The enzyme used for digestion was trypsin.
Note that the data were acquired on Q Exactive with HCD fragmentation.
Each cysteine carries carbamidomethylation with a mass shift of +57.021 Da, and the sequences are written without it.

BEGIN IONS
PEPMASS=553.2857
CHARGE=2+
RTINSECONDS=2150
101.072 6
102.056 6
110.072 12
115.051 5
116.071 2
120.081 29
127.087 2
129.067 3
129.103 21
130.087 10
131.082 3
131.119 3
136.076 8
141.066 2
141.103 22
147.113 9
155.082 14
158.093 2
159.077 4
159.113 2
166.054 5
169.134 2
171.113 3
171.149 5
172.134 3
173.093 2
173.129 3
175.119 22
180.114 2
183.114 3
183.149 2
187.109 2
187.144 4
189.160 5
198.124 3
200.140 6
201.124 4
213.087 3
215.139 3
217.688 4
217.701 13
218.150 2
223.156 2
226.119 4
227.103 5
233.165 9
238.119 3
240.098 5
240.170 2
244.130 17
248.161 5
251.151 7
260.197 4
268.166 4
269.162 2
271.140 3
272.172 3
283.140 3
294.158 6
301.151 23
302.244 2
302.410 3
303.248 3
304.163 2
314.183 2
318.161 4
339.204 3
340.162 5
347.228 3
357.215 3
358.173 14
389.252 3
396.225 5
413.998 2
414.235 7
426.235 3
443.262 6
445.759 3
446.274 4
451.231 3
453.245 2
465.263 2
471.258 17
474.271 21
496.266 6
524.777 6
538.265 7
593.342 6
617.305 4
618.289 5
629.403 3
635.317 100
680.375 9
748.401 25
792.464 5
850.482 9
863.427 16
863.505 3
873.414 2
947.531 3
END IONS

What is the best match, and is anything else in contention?
K(+114.04)DIPSFER (prob. 0.99)

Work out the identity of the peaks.
y1 +R 175.12 | y2 +E 304.16 | y3 +F 451.23 | y4 +S 538.27 | y5 +P 635.32 | y5++ 318.16 | y6 +I 748.40 | y7 +D 863.43 | b2 +K(+114.04)D 358.17 | b3 +I 471.26 | y1-NH3 158.09 | y5-H2O 617.31 | y5-NH3 618.29 | b2-H2O 340.16 | b3-H2O 453.25 | a3 443.26 | imm E 102.06 | imm F 120.08

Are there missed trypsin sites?
Count: 0.

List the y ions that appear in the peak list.
y1, y2, y3, y4, y5, y6 and y7.